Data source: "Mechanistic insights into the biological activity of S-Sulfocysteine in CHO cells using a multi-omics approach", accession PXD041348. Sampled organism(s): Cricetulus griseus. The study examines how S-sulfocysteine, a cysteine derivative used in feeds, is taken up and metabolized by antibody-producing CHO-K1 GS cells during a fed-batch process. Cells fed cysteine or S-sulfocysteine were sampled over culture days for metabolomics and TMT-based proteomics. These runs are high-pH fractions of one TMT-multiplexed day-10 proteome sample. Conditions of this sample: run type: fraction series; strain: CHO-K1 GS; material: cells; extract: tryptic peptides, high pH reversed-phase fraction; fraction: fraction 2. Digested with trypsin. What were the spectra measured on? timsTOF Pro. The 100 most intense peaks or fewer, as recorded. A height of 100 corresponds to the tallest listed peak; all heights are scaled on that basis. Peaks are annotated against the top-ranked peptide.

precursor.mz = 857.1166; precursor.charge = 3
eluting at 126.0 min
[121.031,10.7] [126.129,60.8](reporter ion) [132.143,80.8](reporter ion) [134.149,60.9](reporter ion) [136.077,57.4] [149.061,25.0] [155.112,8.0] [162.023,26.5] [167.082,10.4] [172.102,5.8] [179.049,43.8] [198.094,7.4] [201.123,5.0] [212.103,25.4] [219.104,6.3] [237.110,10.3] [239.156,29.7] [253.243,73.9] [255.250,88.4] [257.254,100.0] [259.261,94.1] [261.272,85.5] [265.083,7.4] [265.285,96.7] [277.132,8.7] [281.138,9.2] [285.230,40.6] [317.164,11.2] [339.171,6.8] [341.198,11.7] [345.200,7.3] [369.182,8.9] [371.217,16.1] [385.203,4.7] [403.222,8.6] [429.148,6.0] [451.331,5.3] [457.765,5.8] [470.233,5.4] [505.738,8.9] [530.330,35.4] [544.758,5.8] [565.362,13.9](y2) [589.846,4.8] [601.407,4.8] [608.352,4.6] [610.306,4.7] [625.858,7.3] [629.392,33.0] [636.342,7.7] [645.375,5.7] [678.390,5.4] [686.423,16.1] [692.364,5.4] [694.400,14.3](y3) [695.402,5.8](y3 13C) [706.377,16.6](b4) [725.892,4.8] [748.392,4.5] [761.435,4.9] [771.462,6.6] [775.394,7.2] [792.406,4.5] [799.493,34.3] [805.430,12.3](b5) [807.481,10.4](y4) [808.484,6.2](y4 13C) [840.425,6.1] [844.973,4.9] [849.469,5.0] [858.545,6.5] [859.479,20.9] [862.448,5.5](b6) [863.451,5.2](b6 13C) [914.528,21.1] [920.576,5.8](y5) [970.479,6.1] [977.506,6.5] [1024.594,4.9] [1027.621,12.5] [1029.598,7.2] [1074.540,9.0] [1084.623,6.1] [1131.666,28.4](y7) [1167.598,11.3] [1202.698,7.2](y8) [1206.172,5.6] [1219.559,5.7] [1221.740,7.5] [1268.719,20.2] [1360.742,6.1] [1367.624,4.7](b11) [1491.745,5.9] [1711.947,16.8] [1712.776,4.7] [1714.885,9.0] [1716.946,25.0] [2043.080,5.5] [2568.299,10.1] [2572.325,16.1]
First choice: [+304.2071]-DATNVGDEGGFAPNILENK[+304.2071], probability 90%
Modified residues: a TMTpro tag on the N-terminus and a TMTpro tag on K19 | Chemical formula: C99[13C]14H179N25[15N]4O38 | Mass error: -1.4 ppm | Bonds covered: 9 of 18 | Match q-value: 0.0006 | Precursor neutral mass: 2568.328 Da | Residues whose order the peaks leave open: D1-N4, D7-F11, P13-N14, N18-K19